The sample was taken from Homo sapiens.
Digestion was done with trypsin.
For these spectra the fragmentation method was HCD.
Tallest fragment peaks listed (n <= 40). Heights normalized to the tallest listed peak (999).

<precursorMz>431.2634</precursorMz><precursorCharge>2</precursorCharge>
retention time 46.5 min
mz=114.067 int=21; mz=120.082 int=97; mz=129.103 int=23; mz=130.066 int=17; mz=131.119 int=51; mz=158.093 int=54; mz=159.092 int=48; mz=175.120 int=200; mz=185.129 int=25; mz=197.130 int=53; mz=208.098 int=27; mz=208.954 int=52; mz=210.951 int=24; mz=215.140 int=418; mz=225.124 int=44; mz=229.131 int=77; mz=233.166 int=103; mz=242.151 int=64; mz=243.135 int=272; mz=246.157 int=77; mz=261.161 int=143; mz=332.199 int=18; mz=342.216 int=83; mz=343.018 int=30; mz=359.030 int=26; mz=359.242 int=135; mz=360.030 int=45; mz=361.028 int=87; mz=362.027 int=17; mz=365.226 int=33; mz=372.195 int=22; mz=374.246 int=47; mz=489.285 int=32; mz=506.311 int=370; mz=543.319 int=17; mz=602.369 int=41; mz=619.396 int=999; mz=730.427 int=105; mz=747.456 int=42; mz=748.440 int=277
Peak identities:
ion	m/z
y1 +R	175.120
y2 +A	246.157
y3 +L	359.242
y4 +F	506.311
y5 +L	619.396
y6 +Q(deam)	748.440
b2 +IQ(deam)	243.135
y1-NH3	158.093
y2-NH3	229.131
y3-NH3	342.216
y4-NH3	489.285
y5-NH3	602.369
b2-H2O	225.124
a2	215.140
LA internal	185.129
LF-CO internal	233.166
LF internal	261.161
FLA internal	332.199
LFL internal	374.246
F immonium	120.082
Peptide: IQ(deam)LFLAR
Match confidence: 99%
PTMs: deamidation on Q2 | Precursor mass error: +0.3 ppm | Protein match: THO complex subunit 1 (THOC1, Q96FV9) | Observed mass: 860.512 Da | Order not shown by the fragments: none